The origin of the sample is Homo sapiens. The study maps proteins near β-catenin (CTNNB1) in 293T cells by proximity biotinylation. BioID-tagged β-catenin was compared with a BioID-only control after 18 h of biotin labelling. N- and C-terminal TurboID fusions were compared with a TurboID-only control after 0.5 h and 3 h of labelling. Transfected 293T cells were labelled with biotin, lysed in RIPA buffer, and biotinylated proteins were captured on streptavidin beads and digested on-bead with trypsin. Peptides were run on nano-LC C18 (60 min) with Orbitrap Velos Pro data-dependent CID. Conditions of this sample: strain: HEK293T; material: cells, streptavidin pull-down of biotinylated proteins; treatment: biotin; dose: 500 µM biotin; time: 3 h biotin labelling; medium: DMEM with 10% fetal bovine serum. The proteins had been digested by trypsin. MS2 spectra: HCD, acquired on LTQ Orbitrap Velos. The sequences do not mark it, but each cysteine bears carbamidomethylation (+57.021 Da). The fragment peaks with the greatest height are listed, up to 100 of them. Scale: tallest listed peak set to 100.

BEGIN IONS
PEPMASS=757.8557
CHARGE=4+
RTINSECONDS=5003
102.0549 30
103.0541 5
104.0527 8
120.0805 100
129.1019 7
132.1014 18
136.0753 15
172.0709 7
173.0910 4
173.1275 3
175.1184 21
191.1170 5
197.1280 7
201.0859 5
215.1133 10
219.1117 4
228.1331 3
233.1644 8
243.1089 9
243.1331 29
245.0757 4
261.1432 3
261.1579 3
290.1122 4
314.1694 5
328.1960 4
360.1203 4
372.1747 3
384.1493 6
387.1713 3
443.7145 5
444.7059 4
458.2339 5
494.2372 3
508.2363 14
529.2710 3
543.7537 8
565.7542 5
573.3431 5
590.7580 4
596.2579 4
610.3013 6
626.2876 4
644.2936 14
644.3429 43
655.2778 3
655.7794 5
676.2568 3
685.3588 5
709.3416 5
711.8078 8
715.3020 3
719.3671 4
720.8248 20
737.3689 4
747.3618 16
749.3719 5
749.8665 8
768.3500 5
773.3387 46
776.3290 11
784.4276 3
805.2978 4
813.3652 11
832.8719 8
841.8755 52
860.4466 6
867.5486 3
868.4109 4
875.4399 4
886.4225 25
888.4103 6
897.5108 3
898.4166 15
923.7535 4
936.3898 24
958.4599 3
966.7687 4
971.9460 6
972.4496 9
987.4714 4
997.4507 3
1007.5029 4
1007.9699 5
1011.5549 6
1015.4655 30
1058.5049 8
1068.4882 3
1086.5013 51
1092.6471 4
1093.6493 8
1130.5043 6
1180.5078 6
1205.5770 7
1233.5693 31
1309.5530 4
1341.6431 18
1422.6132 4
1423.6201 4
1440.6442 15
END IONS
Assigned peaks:
mz,ion
132.1014,y1 +L
261.1432,y2 +E
936.3898,y9
1440.6442,y14
720.8248,y14++
813.3652,y17++ +GGA
841.8755,y18++ +G
898.4166,y19++ +L
971.9460,y20++ +F
458.2339,b4
529.2710,b5 +A
644.2936,b6 +D
773.3387,b7 +E
387.1713,b7++
886.4225,b8 +L
443.7145,b8++
1015.4655,b9 +E
508.2363,b9++
1086.5013,b10 +A
543.7537,b10++
1233.5693,b11 +F
243.1331,y2-H2O
372.1747,y3-H2O
1423.6201,y14-NH3
832.8719,y18-H2O++
626.2876,b6-H2O
868.4109,b8-H2O
997.4507,b9-H2O
1068.4882,b10-H2O
102.0549,a1
987.4714,a9
1058.5049,a10
1205.5770,a11
172.0709,internal GGG
173.0910,internal TA
191.1170,internal AF-CO
201.0859,internal EA
219.1117,internal AF
228.1331,internal LGG
233.1644,internal FL-CO
243.1089,internal GGGA
245.0757,internal DE
261.1579,internal FL
314.1694,internal LEA
384.1493,internal PGGGD
120.0805,imm(F)
136.0753,imm(Y)
972.4496,y20++ isotope
Ranked matches:
#1 ERTAADELEAFLGGGAPGGRHPGGGDYEEL: probable
Modified residues: none; Chemical formula: C129H194N38O47; Error: -0.7 ppm; Protein match: Rab-like protein 6 (RABL6, Q3YEC7); Taxon: Homo sapiens; Precursor neutral mass: 3027.394 Da; Order not shown by the fragments: E1-A4, G14-A16, P17-H21, P22-E28